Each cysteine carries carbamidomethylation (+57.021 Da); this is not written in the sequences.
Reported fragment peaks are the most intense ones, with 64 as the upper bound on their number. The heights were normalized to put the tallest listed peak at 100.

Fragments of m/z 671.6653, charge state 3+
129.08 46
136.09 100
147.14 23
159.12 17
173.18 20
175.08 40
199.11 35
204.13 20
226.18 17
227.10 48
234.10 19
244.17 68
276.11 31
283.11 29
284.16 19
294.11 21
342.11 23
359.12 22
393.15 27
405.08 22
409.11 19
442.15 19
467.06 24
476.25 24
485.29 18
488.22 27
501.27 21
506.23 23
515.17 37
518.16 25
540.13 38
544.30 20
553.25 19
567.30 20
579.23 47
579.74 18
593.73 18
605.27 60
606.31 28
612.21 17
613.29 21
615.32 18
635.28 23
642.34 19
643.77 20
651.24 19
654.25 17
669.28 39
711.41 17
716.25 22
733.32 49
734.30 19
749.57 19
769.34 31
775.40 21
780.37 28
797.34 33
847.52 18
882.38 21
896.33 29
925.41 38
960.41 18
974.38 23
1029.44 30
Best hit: YFGEATQQLGAAGM(ox)LVDPK at M+1
ID confidence: 90%
Modified residues: oxidation on M14; Molecular formula: C89H138N22O29S; Monoisotopic mass: 2010.9721 Da; Matched intensity: 34%; Measured neutral mass: 2011.974 Da (M+1 peak); Residues the ladder does not order: Y1-T6, G10-A12, G13-V16
Fragment assignments: y1-H2O+ (129.08), immonium Y (136.09), y1+ (147.14), y2-H2O+ (226.18), y2+ (244.17), a2+ (283.11), y3-NH3+ (342.11), y3+ (359.12), y10++ (488.22), y11++ (544.30), y5-H2O+ (553.25), b6-H2O+ (651.24), b6+ (669.28), y7+ (775.40), b7-NH3+ (780.37), b7+ (797.34), b8+ (925.41), y10+ (974.38)

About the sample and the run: The sample analysed here came from Trichodesmium erythraeum IMS101. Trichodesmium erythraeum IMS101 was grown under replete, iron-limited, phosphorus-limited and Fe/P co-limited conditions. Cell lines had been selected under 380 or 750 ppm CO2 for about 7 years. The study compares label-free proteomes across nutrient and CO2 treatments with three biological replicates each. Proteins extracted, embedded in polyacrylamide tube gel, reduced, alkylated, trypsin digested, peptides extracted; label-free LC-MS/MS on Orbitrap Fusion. The sample: strain: IMS101. Digestion protease: trypsin. Mass spectrometer: Orbitrap Fusion. Expect fragment mass errors of up to 0.5 m/z.